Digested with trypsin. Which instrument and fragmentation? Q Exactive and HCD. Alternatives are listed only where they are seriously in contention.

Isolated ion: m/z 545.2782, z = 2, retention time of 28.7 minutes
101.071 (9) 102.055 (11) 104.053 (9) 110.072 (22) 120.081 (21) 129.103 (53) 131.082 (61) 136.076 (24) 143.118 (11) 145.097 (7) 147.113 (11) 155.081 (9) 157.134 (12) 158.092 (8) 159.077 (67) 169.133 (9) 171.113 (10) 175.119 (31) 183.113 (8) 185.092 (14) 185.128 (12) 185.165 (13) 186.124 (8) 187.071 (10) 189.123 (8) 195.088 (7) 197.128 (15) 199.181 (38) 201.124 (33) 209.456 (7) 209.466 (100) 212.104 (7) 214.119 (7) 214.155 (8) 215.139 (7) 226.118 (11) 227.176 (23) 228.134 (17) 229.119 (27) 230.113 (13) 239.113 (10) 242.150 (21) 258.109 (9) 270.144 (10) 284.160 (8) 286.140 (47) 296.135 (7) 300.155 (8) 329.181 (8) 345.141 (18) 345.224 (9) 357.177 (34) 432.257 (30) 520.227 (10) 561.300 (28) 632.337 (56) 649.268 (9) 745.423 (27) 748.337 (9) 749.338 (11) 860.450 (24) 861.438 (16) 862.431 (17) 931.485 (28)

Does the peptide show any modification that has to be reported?
None.

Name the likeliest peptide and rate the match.
  SAADLAESGLR (near certain)

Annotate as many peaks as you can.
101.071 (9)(unassigned) 102.055 (11)(E immonium) 104.053 (9)(unassigned) 110.072 (22)(unassigned) 120.081 (21)(unassigned) 129.103 (53)(unassigned) 131.082 (61)(a2+) 136.076 (24)(unassigned) 143.118 (11)(unassigned) 145.097 (7)(unassigned) 147.113 (11)(unassigned) 155.081 (9)(unassigned) 157.134 (12)(unassigned) 158.092 (8)(y1-NH3+) 159.077 (67)(b2+) 169.133 (9)(unassigned) 171.113 (10)(unassigned) 175.119 (31)(y1+) 183.113 (8)(unassigned) 185.092 (14)(unassigned) 185.128 (12)(unassigned) 185.165 (13)(unassigned) 186.124 (8)(unassigned) 187.071 (10)(unassigned) 189.123 (8)(unassigned) 195.088 (7)(unassigned) 197.128 (15)(unassigned) 199.181 (38)(unassigned) 201.124 (33)(unassigned) 209.456 (7)(unassigned) 209.466 (100)(unassigned) 212.104 (7)(b3-H2O+) 214.119 (7)(unassigned) 214.155 (8)(unassigned) 215.139 (7)(unassigned) 226.118 (11)(unassigned) 227.176 (23)(unassigned) 228.134 (17)(unassigned) 229.119 (27)(unassigned) 230.113 (13)(b3+) 239.113 (10)(unassigned) 242.150 (21)(unassigned) 258.109 (9)(int(AAD)) 270.144 (10)(unassigned) 284.160 (8)(unassigned) 286.140 (47)(unassigned) 296.135 (7)(unassigned) 300.155 (8)(int(ADL)) 329.181 (8)(unassigned) 345.141 (18)(b4+) 345.224 (9)(y3+) 357.177 (34)(unassigned) 432.257 (30)(y4+) 520.227 (10)(unassigned) 561.300 (28)(y5+) 632.337 (56)(y6+) 649.268 (9)(unassigned) 745.423 (27)(y7+) 748.337 (9)(unassigned) 749.338 (11)(unassigned) 860.450 (24)(y8+) 861.438 (16)(unassigned) 862.431 (17)(unassigned) 931.485 (28)(y9+)

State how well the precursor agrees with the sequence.
-4.0 ppm, based on a calculated m/z of 545.2804.

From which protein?
Perilipin (A0A1I8IAZ3), residues 152 to 162 (shared; other genes: 2).

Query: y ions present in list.
y1, y3, y4, y5, y6, y7, y8 and y9.

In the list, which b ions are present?
b2, b3 and b4.